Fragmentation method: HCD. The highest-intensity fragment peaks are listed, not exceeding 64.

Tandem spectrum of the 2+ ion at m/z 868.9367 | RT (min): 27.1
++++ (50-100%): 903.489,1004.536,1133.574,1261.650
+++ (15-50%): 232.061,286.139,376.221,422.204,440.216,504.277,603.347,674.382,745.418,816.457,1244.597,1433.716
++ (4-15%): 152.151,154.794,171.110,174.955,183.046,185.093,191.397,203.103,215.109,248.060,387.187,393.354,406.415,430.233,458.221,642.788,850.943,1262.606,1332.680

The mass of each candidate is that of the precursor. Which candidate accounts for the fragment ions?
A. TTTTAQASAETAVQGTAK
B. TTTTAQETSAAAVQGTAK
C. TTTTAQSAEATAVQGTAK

B fits best. Matched fragment ions of the b and y series: 9 for A, 13 for B and 9 for C.

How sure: secure, 99%
Identified fragments:
b2-H2O: 185.09
b2: 203.10
b3-H2O: 286.14
y4: 376.22
b4-H2O: 387.19
b5-H2O: 458.22
y5: 504.28
y6: 603.35
y7: 674.38
y8: 745.42
y9: 816.46
y10: 903.49
y11: 1004.54
y12: 1133.57
y13-NH3: 1244.60
y13: 1261.65
y14: 1332.68
y15: 1433.72